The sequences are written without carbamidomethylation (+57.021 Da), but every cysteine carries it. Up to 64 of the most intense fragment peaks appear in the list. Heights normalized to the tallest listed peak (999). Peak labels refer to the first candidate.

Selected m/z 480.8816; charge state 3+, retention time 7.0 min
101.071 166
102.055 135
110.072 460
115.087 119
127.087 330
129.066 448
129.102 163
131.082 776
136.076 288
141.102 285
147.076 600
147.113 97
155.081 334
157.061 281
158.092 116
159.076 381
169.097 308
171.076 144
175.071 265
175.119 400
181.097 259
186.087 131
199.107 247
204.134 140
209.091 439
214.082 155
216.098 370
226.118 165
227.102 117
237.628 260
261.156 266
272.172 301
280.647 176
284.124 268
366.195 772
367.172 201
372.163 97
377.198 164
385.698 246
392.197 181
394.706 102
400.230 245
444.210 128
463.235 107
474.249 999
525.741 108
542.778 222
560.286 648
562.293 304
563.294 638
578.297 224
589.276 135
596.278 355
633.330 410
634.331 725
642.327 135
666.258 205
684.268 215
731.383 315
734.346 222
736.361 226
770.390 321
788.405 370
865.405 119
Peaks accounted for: 110.072 [imm(H)] | 147.076 [a(2)+] | 157.061 [b(2)-H2O+] | 158.092 [y(1)-NH3+] | 175.071 [b(2)+] | 175.119 [y(1)+] | 237.628 [y(4)++] | 284.124 [internal-PAD] | 377.198 [y(3)+] | 474.249 [y(4)+] | 589.276 [y(5)+] | 666.258 [b(8)-H2O+] | 684.268 [b(8)+]
Top candidate: SSNHGGGSPADPMAR, probability 0.90
Precursor mass error: +1.2 ppm; Intensity explained: 24%; Taxon: Chlamydomonas reinhardtii; Order not shown by the fragments: N3-S8, P9-A10, M13-A14

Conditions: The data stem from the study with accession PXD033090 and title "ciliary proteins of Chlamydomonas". Material from Chlamydomonas reinhardtii was analysed. Sample details: strain: 21gr (CC-1690, mt+); genotype: wild type; material: cilia. Cleavage enzyme: trypsin. Instrument: Q Exactive HF, HCD.